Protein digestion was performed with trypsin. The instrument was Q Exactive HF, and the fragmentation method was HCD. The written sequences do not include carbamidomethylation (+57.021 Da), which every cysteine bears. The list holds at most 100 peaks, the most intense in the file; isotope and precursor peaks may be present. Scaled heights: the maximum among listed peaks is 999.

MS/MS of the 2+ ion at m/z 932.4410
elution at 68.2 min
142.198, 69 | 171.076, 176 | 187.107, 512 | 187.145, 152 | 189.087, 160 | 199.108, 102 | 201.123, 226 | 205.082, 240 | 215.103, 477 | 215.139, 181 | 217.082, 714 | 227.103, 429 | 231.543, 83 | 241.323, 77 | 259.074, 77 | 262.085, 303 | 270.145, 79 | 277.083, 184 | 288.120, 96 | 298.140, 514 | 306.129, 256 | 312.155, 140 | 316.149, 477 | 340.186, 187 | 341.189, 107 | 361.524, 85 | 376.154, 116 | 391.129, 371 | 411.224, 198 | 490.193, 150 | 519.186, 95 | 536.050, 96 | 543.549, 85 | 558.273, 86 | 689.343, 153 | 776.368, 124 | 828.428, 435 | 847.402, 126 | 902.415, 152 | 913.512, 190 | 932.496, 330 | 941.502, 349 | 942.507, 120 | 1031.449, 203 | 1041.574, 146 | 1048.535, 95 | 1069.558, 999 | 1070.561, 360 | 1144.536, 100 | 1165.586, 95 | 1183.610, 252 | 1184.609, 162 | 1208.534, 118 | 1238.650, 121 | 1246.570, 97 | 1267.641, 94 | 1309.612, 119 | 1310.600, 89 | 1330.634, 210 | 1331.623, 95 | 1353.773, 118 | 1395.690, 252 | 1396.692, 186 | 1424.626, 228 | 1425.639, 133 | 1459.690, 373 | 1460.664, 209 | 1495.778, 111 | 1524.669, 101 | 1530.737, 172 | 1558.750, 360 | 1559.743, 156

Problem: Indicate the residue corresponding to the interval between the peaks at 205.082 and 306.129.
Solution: The separation is 101.047, consistent with threonine (T) at residue mass 101.048.

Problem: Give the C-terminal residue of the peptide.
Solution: Alanine, symbol A.

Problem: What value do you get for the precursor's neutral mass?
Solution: First m/z − 1.00728, then × 2: 1862.867 Da.

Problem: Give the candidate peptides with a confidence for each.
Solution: DVTLENRLQNM[+15.9949]EVTDA
Chance of being right: 99%
Lower-ranked matches: none

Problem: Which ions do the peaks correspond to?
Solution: 187.107 a2+, 187.145 int(TL-CO), 189.087 int(TD-CO), 201.123 int(VT), 205.082 y2+, 215.103 b2+, 215.139 int(TL), 217.082 int(TD), 259.074 int(M[+15.9949]E-H2O), 262.085 int(NM[+15.9949]), 277.083 int(M[+15.9949]E), 288.120 y3-H2O+, 298.140 b3-H2O+, 306.129 y3+, 316.149 b3+, 376.154 int(M[+15.9949]EV), 391.129 int(NM[+15.9949]E), 411.224 b4-H2O+, 490.193 int(NM[+15.9949]EV), 519.186 int(QNM[+15.9949]E), 558.273 b5+, 828.428 b7+, 913.512 a8+, 941.502 b8+, 942.507 b8+ 13C, 1041.574 a9+, 1069.558 b9+, 1070.561 b9+ 13C, 1165.586 b10-H2O+, 1183.610 b10+, 1184.609 b10+ 13C, 1330.634 b11+, 1395.690 b12-CH4SO+, 1396.692 b12-CH4SO+ 13C, 1459.690 b12+, 1530.737 y13-H2O+, 1558.750 b13+, 1559.743 b13+ 13C

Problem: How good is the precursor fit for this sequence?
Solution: Referenced to the computed m/z of 932.4413, the error is -0.3 ppm.

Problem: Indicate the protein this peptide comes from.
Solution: Serine--tRNA ligase, cytoplasmic (SARS1, P49591), residues 499 to 514.